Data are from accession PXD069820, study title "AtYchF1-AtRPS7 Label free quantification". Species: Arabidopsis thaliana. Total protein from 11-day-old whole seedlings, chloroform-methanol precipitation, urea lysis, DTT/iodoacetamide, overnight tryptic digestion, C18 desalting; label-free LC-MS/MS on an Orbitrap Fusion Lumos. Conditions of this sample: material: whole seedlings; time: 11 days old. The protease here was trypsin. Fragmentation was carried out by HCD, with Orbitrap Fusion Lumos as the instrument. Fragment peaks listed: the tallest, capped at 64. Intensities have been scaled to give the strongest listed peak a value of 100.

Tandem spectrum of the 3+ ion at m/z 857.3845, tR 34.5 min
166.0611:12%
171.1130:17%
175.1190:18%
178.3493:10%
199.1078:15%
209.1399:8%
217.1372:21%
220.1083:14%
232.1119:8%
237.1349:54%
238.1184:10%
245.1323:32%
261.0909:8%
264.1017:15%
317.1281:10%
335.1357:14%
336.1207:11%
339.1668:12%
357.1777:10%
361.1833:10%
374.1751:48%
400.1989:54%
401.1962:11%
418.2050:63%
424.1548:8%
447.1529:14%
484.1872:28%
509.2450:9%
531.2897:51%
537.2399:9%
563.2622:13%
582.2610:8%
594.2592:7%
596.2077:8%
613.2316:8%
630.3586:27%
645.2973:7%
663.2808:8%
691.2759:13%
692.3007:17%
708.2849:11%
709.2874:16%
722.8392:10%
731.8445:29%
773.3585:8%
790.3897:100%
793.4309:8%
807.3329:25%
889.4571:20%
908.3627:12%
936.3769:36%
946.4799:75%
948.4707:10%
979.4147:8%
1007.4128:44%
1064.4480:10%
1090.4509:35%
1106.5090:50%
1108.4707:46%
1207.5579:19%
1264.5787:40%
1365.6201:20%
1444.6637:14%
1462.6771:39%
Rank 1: VHYYEDEATPTGTC[+57.0215]GVC[+57.0215]VLGGER
Confidence in the match: almost certain
Precursor mass error: +4.0 ppm
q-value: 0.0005
Termini: one end was not made by the enzyme
Order not fixed by the main ion series: V1-H2, G21-E22
Fragment assignments: 175.1190 y1 +R, 361.1833 y3 +GE, 418.2050 y4 +G, 531.2897 y5 +L, 630.3586 y6 +V, 790.3897 y7 +C[+57.0215], 889.4571 y8 +V, 946.4799 y9 +G, 1106.5090 y10 +C[+57.0215], 1207.5579 y11 +T, 1264.5787 y12 +G, 1365.6201 y13 +T, 1462.6771 y14 +P, 731.8445 y14 2+, 237.1349 b2 +VH, 400.1989 b3 +Y, 563.2622 b4 +Y, 692.3007 b5 +E, 807.3329 b6 +D, 936.3769 b7 +E, 1007.4128 b8 +A, 773.3585 y7-NH3, 1444.6637 y14-H2O, 722.8392 y14-H2O 2+, 1090.4509 b9-H2O, 594.2592 b10-H2O 2+, 209.1399 a2, 979.4147 a8, 171.1130 int(LG), 199.1078 int(TP), 317.1281 int(C[+57.0215]GV), 357.1777 int(TPTG)